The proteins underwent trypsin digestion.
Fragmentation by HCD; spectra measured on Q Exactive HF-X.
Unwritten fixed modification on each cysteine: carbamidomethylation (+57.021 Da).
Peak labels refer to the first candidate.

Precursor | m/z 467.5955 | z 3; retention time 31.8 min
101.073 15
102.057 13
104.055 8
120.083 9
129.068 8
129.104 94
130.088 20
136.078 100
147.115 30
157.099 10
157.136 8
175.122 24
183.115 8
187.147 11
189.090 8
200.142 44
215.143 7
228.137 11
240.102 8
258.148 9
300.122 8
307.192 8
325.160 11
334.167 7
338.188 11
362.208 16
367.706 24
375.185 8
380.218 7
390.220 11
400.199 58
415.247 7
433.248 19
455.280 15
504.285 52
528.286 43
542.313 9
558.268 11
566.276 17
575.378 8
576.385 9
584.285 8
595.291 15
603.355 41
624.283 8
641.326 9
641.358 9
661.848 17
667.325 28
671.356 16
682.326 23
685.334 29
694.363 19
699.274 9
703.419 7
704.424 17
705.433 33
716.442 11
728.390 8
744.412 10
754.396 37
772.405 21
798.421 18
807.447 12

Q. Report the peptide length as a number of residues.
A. Length: 14 residues.

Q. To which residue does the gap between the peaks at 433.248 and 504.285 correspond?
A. Here the gap is 71.037, a match for alanine (A) with its residue mass of 71.037.

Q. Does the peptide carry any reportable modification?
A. No, there is none to report.

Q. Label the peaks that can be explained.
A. 147.115 = y1, 362.208 = y3, 433.248 = y4, 504.285 = y5, 603.355 = y6, 716.442 = y7, 400.199 = b4, 584.285 = b6, 685.334 = b7, 798.421 = b8, 129.104 = y1-H2O, 130.088 = y1-NH3, 258.148 = y2-NH3, 566.276 = b6-H2O, 667.325 = b7-H2O, 334.167 = b7-H2O 2+, 300.122 = internal-DPS, 101.073 = imm. Q

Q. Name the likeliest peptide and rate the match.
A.
  RAGDPSTLVAASQK, probability 99%

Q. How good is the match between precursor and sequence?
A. The calculated m/z comes out at 467.5879, for an error of +16.2 ppm.

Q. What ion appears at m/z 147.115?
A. mz=147.115; ion=y1; description=the last residue (K), charge 1+